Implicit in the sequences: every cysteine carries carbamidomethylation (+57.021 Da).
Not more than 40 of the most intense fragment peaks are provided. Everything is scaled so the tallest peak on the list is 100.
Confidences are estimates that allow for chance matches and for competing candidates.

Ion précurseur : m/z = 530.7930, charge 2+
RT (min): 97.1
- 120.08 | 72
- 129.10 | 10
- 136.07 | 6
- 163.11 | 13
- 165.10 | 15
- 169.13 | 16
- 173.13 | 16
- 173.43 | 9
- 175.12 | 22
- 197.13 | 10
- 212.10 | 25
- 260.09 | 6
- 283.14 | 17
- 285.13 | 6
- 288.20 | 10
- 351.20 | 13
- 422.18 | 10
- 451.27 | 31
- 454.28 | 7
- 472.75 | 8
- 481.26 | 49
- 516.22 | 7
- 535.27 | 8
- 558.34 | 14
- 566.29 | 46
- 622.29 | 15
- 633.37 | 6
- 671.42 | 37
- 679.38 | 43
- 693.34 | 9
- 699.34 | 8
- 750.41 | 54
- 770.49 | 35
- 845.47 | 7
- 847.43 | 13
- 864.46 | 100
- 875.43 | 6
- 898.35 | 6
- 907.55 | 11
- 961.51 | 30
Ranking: {"VPNALDYIR": 0.99}
Modified residues: none | Elemental formula: C48H77N13O14 | Intensity explained: 58% | Observed mass: 1059.571 Da | Specificity: one end was not made by the enzyme | Order not fixed by the main ion series: none
Peaks accounted for:
- 120.08 | 72 unknown
- 129.10 | 10 unknown
- 136.07 | 6 Imm-Y
- 163.11 | 13 unknown
- 165.10 | 15 unknown
- 169.13 | 16 a2
- 173.13 | 16 unknown
- 173.43 | 9 unknown
- 175.12 | 22 y1
- 197.13 | 10 b2
- 212.10 | 25 PN internal
- 260.09 | 6 unknown
- 283.14 | 17 PNA internal
- 285.13 | 6 unknown
- 288.20 | 10 y2
- 351.20 | 13 unknown
- 422.18 | 10 unknown
- 451.27 | 31 y3
- 454.28 | 7 unknown
- 472.75 | 8 y8-NH3^2
- 481.26 | 49 y8^2
- 516.22 | 7 unknown
- 535.27 | 8 unknown
- 558.34 | 14 unknown
- 566.29 | 46 y4
- 622.29 | 15 unknown
- 633.37 | 6 unknown
- 671.42 | 37 unknown
- 679.38 | 43 y5
- 693.34 | 9 unknown
- 699.34 | 8 unknown
- 750.41 | 54 y6
- 770.49 | 35 unknown
- 845.47 | 7 unknown
- 847.43 | 13 y7-NH3
- 864.46 | 100 y7
- 875.43 | 6 unknown
- 898.35 | 6 unknown
- 907.55 | 11 unknown
- 961.51 | 30 y8

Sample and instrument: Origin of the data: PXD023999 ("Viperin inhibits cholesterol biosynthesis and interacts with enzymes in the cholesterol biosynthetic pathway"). The sample originates from Homo sapiens. Sample details: strain: HEK293T; material: cells; genotype: 3x-FLAG empty vector; treatment: anti-FLAG pull-down; extract: anti-FLAG immunoprecipitation. Digestion protease: trypsin. The instrument in this experiment was Orbitrap Fusion; ions were fragmented by HCD.